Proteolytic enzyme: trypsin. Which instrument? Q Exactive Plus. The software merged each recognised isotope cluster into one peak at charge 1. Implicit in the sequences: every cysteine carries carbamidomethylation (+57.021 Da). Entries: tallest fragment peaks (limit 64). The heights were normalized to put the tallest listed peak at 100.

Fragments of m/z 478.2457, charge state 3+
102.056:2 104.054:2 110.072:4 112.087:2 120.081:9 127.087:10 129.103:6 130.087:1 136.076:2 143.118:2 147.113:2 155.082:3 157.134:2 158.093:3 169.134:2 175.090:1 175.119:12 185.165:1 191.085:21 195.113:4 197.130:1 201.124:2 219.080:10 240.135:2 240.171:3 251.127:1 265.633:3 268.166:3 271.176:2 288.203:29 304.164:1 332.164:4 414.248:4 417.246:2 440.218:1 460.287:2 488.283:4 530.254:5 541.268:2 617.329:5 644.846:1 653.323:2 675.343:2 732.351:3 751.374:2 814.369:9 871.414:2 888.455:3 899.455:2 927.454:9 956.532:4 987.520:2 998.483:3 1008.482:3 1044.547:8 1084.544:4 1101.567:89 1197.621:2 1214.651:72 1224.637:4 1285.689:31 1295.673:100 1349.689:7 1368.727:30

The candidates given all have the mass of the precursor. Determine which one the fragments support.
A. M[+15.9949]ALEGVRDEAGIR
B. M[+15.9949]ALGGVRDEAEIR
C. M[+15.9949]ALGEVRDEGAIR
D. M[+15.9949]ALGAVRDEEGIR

Candidate B, M[+15.9949]ALGGVRDEAEIR. b and y ions with a match: 7 for A, 14 for B, 8 for C and 8 for D.

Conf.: 0.99
Annotation:
mz,ion
102.056,immonium E
104.054,immonium M
112.087,immonium R-NH3
155.082,b2-CH4SO+
158.093,y1-NH3+
175.119,y1+
191.085,a2+
219.080,b2+
268.166,b3-CH4SO+
271.176,y2-NH3+
288.203,y2+
332.164,b3+
417.246,y3+
488.283,y4+
617.329,y5+
732.351,y6+
888.455,y7+
987.520,y8+
998.483,b10-H2O+
1044.547,y9+
1084.544,y10-NH3+
1101.567,y10+
1197.621,y11-NH3+
1214.651,y11+
1285.689,y12+